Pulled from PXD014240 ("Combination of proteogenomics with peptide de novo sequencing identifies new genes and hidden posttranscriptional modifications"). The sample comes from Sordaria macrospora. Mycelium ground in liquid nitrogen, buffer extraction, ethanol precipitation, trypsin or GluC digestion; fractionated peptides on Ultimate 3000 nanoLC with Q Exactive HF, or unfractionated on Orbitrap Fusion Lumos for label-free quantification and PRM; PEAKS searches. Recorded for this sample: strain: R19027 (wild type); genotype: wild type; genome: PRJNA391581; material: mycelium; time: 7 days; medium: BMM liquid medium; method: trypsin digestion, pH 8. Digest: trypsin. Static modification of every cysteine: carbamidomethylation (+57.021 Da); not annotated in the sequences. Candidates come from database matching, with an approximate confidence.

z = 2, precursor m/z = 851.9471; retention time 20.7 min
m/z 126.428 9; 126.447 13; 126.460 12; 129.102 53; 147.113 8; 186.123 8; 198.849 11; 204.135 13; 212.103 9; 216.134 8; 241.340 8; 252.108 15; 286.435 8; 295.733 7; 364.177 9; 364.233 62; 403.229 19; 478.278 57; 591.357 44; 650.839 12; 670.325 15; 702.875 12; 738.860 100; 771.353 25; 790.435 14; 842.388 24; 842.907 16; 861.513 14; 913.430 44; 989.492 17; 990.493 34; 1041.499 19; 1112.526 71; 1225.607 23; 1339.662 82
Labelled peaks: 129.10 -> y1-18; 147.11 -> y1; 186.12 -> y2-18; 204.14 -> y2; 252.11 -> internal HN; 364.23 -> b3; 403.23 -> y4; 478.28 -> b4; 591.36 -> b5; 650.84 -> b12^2; 670.33 -> y13^2; 738.86 -> y14^2; 771.35 -> y7; 842.39 -> y8; 913.43 -> y9; 1041.50 -> y10; 1112.53 -> y11; 1225.61 -> y12; 1339.66 -> y13
Likeliest peptide: ILHNLAQAAHCAAQGK (prob. 99%)
Mods: only the fixed ones; Chemical formula: C72H119N25O21S; Precursor error: +3.7 ppm; Bond coverage: 11 of 15; Taxon: Sordaria macrospora